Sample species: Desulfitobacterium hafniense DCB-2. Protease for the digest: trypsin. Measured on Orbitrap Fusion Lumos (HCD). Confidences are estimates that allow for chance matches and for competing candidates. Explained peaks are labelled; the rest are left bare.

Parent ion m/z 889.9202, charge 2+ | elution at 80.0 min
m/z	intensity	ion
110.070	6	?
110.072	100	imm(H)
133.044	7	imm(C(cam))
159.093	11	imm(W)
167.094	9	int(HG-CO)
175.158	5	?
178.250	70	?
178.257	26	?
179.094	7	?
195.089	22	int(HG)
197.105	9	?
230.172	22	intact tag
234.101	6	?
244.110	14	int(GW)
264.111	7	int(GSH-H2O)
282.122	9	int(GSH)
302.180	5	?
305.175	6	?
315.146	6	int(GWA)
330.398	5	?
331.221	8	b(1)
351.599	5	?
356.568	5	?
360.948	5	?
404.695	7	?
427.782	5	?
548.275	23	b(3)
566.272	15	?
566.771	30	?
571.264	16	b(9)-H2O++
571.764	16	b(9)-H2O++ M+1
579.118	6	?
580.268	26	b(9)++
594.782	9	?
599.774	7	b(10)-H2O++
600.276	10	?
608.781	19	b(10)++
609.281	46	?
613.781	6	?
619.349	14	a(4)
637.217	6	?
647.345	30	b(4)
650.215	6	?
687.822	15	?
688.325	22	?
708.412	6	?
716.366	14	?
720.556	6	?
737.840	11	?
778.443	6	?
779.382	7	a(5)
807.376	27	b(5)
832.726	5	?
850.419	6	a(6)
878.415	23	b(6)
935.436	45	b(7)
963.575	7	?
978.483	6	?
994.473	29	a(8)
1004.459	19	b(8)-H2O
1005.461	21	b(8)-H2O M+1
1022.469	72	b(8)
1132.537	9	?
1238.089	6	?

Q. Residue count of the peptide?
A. It contains 15 residues.

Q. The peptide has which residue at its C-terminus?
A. Leucine or isoleucine [L/I].

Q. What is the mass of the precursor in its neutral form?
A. The expression (m/z − 1.00728) × 2 evaluates to 1777.826 Da.

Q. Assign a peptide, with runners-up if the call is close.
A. [+229.1629]-TC[+57.0215]GVC[+57.0215]AGSHGWASSL, very high, 99%

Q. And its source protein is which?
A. Hydrogen:quinone oxidoreductase (Dhaf_2742, B8FWF6), residues 59 to 73.

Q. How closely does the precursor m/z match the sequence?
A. Calculated m/z 889.9112 implies an error of +10.1 ppm.